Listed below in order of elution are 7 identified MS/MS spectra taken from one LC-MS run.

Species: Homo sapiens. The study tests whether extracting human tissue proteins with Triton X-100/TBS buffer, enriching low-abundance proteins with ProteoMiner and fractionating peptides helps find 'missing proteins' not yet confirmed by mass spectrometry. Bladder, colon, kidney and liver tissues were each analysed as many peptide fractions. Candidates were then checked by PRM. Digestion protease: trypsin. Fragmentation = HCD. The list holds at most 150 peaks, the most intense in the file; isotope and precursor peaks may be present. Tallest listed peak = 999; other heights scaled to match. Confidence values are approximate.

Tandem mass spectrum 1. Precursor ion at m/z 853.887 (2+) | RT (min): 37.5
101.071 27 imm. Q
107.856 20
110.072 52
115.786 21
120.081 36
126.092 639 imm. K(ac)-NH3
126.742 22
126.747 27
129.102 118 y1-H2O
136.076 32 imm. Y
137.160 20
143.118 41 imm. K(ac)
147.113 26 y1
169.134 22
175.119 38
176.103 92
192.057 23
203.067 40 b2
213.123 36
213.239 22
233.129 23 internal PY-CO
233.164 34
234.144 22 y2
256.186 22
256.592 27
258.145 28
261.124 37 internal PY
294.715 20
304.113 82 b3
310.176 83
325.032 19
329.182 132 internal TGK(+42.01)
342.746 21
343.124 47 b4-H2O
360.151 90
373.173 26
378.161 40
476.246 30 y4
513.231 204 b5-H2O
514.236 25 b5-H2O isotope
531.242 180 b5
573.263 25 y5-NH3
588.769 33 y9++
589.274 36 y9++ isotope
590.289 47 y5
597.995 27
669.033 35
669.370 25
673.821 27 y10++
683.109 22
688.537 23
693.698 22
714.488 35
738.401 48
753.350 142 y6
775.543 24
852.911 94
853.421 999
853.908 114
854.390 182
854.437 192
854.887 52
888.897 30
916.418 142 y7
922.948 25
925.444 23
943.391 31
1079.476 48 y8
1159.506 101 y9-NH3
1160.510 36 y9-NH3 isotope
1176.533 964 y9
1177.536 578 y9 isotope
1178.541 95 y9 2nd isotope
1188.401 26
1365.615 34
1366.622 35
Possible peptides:
  SDTGK(+42.01)PYYYNNQSK	0.99

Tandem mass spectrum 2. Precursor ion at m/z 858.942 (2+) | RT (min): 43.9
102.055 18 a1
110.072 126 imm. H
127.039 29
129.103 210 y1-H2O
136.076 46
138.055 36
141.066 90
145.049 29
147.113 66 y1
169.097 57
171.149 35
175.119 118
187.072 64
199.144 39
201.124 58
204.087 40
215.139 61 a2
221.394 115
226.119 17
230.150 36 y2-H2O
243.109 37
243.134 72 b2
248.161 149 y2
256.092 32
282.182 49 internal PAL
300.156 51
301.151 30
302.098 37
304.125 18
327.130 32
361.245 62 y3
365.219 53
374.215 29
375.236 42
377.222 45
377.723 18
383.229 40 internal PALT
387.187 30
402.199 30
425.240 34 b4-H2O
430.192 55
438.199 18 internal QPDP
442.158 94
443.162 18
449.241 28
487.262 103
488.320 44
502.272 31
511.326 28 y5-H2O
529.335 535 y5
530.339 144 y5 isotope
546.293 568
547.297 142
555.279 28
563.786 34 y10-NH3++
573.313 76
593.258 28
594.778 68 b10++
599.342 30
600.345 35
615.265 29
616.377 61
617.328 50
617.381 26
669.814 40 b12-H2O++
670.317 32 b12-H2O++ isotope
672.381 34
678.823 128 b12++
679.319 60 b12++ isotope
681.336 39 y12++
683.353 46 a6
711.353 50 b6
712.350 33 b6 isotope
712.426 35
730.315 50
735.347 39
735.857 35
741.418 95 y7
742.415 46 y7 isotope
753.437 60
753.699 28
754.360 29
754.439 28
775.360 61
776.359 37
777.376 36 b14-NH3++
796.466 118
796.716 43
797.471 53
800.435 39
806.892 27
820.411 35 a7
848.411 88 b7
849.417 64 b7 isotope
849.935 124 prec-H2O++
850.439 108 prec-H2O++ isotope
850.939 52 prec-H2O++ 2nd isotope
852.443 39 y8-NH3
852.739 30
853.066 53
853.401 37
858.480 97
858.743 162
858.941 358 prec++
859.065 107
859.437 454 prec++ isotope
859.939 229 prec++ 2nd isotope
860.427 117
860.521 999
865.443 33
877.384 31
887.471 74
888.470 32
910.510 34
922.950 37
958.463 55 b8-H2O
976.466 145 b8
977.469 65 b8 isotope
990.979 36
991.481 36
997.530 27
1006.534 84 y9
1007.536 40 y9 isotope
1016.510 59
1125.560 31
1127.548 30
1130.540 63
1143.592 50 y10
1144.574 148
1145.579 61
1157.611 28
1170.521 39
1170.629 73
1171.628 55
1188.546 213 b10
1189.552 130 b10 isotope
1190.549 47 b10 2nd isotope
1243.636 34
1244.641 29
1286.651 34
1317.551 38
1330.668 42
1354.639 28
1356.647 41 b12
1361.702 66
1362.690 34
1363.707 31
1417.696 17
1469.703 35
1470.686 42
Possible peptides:
  ELLSMHHQPDPALTK	0.99

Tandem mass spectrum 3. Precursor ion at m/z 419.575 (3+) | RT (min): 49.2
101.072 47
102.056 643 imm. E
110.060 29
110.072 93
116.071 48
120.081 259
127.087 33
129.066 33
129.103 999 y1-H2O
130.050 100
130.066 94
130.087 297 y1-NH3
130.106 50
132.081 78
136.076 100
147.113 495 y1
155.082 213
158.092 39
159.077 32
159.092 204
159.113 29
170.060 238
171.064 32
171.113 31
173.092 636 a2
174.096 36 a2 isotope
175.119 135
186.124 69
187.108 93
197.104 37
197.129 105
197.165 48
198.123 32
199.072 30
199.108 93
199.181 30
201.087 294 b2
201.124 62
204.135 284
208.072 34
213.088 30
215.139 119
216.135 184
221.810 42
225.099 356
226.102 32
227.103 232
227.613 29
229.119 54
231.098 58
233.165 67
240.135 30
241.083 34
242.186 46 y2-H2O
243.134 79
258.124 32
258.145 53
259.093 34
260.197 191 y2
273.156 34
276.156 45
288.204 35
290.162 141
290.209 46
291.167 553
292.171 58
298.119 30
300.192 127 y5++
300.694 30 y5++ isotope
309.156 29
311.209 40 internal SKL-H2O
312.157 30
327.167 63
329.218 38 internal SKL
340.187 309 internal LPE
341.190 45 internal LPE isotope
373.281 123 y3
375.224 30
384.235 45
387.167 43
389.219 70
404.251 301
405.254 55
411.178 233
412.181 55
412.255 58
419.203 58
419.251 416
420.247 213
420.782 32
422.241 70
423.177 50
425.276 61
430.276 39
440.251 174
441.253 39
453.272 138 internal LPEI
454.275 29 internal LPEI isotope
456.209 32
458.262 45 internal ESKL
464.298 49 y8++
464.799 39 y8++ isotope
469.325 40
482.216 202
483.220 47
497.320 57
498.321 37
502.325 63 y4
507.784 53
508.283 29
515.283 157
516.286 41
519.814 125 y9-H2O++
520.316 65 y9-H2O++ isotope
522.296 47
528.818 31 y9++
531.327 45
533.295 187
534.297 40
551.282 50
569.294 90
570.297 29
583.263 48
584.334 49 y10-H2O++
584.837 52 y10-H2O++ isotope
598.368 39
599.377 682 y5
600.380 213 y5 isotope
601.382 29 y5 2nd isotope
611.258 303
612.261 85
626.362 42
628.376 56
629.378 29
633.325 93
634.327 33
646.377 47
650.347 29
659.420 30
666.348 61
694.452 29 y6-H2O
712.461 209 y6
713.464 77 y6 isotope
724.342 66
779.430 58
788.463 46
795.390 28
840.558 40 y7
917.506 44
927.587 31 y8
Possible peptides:
  AEESKLPEILK	0.99

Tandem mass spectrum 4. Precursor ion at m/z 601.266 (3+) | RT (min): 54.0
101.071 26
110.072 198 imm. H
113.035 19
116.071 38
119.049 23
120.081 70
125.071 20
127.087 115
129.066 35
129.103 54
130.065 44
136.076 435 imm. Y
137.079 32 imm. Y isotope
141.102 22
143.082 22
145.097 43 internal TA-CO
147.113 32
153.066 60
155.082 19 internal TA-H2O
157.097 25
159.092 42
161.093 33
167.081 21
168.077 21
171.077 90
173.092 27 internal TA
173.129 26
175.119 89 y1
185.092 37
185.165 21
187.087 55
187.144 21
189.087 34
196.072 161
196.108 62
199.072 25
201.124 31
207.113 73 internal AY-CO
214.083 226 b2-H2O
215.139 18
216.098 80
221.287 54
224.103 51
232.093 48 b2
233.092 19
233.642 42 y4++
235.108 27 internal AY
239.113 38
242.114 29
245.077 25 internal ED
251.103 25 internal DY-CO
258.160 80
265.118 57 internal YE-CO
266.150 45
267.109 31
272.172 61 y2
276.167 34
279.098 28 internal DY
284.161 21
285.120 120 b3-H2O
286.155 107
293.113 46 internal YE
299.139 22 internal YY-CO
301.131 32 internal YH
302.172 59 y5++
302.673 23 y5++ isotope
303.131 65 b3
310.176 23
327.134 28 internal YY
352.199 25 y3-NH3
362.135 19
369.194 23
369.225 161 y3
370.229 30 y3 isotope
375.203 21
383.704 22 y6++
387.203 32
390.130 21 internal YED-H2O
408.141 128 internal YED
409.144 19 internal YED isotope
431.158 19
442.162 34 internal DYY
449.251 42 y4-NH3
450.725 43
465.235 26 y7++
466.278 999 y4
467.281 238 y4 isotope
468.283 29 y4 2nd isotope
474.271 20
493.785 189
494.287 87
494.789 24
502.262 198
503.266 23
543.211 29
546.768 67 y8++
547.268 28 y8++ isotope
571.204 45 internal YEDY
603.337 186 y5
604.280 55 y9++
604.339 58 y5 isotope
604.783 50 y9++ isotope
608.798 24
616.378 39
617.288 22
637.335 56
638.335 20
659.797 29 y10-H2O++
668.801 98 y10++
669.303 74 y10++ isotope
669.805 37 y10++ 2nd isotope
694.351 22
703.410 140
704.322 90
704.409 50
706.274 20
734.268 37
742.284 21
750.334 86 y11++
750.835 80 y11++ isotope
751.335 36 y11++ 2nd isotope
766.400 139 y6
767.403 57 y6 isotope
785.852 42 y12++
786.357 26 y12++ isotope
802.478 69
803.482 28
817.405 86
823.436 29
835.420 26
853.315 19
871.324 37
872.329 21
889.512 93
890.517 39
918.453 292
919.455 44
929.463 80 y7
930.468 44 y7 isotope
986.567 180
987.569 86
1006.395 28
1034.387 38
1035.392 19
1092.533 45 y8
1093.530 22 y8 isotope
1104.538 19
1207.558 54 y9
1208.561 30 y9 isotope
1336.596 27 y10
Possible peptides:
  (+43.01)-STAYEDYYYHPPPR	0.99

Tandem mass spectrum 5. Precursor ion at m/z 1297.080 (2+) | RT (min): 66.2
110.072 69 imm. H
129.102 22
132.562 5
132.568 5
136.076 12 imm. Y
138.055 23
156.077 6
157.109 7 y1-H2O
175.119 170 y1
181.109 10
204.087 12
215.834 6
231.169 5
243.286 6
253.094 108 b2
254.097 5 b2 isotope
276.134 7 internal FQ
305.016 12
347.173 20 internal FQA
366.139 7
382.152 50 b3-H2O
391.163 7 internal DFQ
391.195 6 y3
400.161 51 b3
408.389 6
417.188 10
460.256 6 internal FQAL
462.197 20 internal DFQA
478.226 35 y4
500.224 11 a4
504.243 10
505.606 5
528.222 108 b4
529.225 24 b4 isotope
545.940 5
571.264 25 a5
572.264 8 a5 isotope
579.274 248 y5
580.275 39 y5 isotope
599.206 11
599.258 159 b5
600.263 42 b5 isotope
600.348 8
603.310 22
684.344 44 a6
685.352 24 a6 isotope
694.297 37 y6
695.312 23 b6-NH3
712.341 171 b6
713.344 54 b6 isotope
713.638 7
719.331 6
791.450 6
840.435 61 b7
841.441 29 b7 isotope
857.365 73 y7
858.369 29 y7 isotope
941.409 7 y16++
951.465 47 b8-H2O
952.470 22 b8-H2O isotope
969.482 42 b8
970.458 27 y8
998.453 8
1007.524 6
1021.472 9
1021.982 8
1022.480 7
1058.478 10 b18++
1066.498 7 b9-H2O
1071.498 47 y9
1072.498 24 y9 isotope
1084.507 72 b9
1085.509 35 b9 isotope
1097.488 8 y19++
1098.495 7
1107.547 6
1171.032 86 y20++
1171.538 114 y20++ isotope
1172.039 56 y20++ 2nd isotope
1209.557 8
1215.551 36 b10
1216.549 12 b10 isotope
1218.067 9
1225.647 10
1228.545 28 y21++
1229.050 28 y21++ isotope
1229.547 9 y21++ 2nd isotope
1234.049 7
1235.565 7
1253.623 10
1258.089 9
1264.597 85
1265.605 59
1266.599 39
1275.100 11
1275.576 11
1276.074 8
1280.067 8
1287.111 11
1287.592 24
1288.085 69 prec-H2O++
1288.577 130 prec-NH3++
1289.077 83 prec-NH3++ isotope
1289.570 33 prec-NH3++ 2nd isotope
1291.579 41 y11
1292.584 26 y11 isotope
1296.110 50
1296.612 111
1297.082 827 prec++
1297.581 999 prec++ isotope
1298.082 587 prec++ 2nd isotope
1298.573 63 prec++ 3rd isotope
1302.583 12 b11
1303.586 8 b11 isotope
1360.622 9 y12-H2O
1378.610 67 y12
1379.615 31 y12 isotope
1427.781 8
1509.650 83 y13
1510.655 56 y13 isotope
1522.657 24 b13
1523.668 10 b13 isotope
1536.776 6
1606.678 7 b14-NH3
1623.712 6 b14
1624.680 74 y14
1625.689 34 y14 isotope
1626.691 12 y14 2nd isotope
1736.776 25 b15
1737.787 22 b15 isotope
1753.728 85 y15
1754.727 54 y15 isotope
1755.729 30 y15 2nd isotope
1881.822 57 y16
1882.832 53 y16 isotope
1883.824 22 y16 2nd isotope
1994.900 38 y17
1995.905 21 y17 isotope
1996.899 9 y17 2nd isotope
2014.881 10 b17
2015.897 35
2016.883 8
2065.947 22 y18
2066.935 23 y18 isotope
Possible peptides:
  HDFQALKEDMSGYTIYDTSTDR	0.99

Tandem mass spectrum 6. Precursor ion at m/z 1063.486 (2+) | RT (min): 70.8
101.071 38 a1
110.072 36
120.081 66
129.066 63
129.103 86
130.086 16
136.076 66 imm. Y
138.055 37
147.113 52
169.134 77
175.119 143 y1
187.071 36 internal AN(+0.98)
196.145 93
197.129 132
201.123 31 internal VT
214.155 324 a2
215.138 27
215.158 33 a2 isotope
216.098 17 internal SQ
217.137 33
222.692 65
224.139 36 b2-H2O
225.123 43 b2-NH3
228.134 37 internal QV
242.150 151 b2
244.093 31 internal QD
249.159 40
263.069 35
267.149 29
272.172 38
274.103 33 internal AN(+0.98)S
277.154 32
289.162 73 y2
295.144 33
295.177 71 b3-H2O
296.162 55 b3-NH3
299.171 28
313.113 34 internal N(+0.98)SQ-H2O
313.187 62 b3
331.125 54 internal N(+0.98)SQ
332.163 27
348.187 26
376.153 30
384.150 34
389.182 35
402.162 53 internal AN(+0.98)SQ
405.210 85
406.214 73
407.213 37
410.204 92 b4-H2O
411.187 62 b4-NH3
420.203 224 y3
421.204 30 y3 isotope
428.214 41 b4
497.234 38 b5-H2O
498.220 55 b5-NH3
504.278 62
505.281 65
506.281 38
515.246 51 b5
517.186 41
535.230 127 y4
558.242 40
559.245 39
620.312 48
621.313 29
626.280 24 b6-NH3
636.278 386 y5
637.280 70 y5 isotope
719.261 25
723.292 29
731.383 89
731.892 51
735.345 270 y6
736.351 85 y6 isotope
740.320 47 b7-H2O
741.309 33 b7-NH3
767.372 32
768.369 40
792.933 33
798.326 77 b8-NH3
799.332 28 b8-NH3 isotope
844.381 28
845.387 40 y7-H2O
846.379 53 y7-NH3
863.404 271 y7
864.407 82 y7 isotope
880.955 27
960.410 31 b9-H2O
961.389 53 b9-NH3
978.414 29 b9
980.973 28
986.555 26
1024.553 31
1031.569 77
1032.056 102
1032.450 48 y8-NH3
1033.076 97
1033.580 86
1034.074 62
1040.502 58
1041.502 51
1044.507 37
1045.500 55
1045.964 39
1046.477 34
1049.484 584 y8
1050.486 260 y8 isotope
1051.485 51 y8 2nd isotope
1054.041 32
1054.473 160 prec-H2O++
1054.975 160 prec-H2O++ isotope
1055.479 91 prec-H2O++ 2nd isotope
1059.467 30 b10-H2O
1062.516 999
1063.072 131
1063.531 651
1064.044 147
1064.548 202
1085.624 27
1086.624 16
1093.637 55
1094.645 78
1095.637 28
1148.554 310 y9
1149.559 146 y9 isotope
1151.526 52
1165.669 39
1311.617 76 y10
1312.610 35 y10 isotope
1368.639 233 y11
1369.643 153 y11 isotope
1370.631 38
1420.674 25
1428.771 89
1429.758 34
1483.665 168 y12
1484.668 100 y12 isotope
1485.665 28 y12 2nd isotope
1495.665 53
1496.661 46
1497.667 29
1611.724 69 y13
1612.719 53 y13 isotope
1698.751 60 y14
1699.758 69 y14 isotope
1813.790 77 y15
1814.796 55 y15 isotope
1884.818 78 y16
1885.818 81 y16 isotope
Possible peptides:
  QIAN(+0.98)SQDGYVWQVTDMNR	0.99

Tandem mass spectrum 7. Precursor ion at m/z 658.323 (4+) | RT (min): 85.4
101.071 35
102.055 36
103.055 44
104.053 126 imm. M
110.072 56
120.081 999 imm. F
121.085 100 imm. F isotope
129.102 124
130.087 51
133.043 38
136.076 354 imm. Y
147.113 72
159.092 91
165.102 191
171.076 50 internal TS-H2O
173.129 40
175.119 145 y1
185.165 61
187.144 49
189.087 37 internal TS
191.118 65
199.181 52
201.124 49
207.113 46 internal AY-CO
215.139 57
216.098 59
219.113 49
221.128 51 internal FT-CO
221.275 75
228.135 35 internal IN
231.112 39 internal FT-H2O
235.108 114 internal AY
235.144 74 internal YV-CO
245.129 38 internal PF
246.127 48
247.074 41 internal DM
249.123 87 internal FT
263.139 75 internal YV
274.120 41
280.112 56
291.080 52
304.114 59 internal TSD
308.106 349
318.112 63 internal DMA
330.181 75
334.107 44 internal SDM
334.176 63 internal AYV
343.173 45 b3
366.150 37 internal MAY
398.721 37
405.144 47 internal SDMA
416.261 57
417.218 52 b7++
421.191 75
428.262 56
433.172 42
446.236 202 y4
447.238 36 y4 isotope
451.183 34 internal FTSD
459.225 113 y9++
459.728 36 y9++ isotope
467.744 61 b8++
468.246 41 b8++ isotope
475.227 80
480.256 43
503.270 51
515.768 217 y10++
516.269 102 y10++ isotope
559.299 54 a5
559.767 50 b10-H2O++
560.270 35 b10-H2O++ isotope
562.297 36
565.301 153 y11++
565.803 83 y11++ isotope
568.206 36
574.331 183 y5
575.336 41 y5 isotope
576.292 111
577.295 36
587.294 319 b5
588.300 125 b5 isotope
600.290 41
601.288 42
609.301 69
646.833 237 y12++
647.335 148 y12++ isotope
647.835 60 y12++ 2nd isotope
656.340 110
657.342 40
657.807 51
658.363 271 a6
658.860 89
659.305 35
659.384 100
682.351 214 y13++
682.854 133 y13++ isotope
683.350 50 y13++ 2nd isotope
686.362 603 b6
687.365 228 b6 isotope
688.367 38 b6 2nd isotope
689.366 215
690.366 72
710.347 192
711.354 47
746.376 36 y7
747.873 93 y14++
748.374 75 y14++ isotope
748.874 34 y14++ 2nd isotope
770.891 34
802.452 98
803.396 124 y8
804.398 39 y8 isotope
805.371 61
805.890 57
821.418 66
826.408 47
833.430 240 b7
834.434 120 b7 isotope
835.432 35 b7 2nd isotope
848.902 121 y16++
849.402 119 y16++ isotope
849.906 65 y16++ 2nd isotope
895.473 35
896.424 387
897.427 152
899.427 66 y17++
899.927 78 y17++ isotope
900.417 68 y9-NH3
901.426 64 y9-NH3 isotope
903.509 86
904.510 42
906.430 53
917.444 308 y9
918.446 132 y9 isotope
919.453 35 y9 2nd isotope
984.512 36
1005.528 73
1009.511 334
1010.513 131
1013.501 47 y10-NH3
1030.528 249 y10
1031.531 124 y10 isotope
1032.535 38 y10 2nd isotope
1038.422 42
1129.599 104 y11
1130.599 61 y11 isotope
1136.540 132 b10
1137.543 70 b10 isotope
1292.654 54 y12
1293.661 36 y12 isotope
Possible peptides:
  DRAPFVFTSDMAYVINGGDKPSSR	0.99